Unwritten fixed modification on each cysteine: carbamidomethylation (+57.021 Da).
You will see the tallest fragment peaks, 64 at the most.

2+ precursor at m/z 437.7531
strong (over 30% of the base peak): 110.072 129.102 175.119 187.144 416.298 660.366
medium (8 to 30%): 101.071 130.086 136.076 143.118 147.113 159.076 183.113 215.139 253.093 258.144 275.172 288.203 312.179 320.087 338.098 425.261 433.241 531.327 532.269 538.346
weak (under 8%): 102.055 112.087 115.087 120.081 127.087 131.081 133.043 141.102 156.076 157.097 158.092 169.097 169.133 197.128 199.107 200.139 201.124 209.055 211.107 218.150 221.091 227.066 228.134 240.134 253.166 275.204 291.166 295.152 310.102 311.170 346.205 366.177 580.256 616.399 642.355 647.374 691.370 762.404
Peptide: LNTLSAQK
Conf.: probable, 90%
Calculated mass: 873.4920 Da
Protein: Uncharacterized protein (NCU00051, Q7RWS1)
Residues: 255-262
Species: Neurospora crassa
Peak labels: 101.071 = imm Q; 129.102 = y(1)-H2O; 130.086 = y(1)-NH3; 147.113 = y(1); 200.139 = a(2); 211.107 = b(2)-NH3; 228.134 = b(2); 258.144 = y(2)-NH3; 275.172 = y(2); 311.170 = b(3)-H2O; 346.205 = y(3); 433.241 = y(4); 647.374 = y(6)

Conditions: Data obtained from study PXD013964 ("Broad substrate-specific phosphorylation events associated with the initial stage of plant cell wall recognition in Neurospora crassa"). Organism: Neurospora crassa. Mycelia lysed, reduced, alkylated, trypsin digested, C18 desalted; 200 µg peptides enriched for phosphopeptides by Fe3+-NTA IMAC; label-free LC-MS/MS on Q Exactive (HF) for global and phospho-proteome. The sample: strain: FGSC 2489; genotype: wild type; medium: Vogel's salts, pre-grown on 2% sucrose; treatment: glucomannodextrins; dose: 2 mM; time: 2 minute. For digestion, trypsin was used.